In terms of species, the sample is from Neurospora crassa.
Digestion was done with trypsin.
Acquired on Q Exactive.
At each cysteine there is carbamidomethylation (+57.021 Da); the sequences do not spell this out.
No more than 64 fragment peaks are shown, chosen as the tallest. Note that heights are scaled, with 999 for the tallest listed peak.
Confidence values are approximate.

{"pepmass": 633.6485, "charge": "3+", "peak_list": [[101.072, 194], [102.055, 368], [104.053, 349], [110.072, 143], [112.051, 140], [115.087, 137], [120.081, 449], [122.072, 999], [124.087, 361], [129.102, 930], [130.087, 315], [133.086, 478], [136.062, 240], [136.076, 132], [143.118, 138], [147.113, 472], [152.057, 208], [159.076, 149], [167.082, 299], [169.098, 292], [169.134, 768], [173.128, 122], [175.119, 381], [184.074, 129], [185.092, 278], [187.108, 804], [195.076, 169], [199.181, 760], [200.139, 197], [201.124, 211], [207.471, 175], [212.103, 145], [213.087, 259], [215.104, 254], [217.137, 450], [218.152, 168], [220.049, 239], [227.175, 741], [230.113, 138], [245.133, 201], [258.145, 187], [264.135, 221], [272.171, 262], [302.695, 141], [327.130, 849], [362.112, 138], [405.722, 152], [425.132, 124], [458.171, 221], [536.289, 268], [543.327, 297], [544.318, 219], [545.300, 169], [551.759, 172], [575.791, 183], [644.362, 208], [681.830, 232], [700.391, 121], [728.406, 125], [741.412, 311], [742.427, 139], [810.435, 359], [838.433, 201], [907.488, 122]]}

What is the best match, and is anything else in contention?
- ILLPDNMPPS[+79.9663]PPLESAK: 0.99

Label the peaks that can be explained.
  147.11 y1+
  218.15 y2+
  644.36 y6+
  741.41 y7+
  551.76 y10++
  227.18 b2+
  129.10 y1-H2O+
  130.09 y1-NH3+
  200.14 y2-H2O+
  201.12 y2-NH3+
  810.44 y8-H3PO4+
  405.72 y8-H3PO4++
  907.49 y9-H3PO4+
  199.18 a2+
  327.13 int PDN
  362.11 int PPS[+79.9663]
  458.17 int PDNM
  102.06 imm. E
  104.05 imm. M

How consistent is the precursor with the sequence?
The m/z calculates to 633.6493, so the error is -1.3 ppm.

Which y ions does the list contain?
y1, y2, y6, y7 and y10.